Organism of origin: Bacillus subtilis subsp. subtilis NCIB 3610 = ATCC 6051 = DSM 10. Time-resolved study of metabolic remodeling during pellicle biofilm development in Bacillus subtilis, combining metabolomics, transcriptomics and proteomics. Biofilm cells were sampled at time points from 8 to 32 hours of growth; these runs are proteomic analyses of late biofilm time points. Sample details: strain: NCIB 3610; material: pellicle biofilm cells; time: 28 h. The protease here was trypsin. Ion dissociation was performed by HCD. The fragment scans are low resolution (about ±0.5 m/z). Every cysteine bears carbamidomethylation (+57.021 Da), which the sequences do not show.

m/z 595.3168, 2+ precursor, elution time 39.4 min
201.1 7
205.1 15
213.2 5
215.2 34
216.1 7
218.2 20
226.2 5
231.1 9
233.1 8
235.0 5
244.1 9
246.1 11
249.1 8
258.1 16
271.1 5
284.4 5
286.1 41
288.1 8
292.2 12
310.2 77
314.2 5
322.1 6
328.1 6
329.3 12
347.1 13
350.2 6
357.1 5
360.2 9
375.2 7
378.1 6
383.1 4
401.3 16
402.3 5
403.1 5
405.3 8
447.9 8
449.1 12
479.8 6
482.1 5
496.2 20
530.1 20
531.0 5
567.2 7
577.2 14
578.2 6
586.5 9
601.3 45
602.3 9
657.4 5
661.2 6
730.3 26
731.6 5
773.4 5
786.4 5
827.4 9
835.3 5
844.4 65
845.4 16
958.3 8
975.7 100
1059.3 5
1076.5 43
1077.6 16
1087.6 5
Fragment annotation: {"288.1": "y2+ +LR", "401.3": "y3+ +L", "601.3": "y5+ +AE", "730.3": "y6+ +E", "844.4": "y7+ +N", "1076.5": "y9+ +TM", "215.2": "b2+ +IT", "271.1": "y2-NH3+", "292.2": "y5-H2O++", "827.4": "y7-NH3+", "328.1": "b3-H2O+", "586.5": "prec-H2O++", "402.3": "y3+ isotope", "602.3": "y5+ isotope", "845.4": "y7+ isotope", "1077.6": "y9+ isotope"}
Likeliest peptide: ITMNEAELLR, confident, 99%
Calculated mass: 1188.6173 Da; Error: +1.5 ppm; Backbone bonds with an ion: 7 of 9; Measured neutral mass: 1188.619 Da; Residues the ladder does not order: A6-E7, L9-R10